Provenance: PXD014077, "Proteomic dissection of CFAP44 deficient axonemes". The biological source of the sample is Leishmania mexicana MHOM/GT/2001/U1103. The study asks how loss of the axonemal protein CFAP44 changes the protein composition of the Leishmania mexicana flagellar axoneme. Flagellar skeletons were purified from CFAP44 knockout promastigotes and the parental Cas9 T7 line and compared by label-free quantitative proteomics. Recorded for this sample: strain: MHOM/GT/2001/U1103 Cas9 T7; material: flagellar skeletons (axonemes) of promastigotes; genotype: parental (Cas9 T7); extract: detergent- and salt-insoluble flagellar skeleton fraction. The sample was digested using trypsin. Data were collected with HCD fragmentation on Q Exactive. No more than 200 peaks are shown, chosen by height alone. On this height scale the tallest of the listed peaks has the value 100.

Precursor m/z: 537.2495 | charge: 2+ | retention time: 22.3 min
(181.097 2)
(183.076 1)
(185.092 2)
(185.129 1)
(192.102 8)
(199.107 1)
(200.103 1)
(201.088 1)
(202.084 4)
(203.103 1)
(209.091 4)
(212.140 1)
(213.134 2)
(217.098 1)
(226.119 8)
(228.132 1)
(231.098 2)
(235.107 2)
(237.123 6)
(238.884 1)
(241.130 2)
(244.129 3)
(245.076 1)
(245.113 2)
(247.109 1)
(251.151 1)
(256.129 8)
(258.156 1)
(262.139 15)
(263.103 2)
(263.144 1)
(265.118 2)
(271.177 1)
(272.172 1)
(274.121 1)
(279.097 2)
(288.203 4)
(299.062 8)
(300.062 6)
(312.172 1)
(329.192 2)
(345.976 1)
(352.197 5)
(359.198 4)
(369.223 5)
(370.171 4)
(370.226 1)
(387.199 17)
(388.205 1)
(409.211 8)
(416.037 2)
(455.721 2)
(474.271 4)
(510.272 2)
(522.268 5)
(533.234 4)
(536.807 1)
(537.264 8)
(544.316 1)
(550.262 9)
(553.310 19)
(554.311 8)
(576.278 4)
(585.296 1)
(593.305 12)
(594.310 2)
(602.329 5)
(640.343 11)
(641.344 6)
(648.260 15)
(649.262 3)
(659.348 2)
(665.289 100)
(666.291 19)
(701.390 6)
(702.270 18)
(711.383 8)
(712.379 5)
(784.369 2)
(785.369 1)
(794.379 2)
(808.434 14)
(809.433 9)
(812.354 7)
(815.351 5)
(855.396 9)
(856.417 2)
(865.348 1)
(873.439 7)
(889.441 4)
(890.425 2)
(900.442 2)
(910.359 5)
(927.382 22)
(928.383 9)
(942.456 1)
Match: RTEYDFDK, confident, 99%
Molecular formula: C47H68N12O17
Precursor error: +1.8 ppm
Matched intensity: 48%
Bonds covered: 6 of 7
Taxon: Leishmania mexicana
Measured neutral mass: 1072.484 Da
Residues the ladder does not order: R1-T2
Explained peaks:
mz,ion
203.103,int. TE-28
231.098,int. TE
235.107,int. DF-28
241.130,b2-17
244.129,y2-18
245.113,y2-17
258.156,b2
262.139,y2
263.103,int. DF
263.144,y2 13C
279.097,int. YD
370.171,b3-17
387.199,b3
388.205,b3 13C
409.211,y3
522.268,a4
533.234,b4-17
550.262,b4
648.260,b5-17
649.262,b5-17 13C
665.289,b5
666.291,b5 13C
812.354,b6
910.359,b7-17
927.382,b7
928.383,b7 13C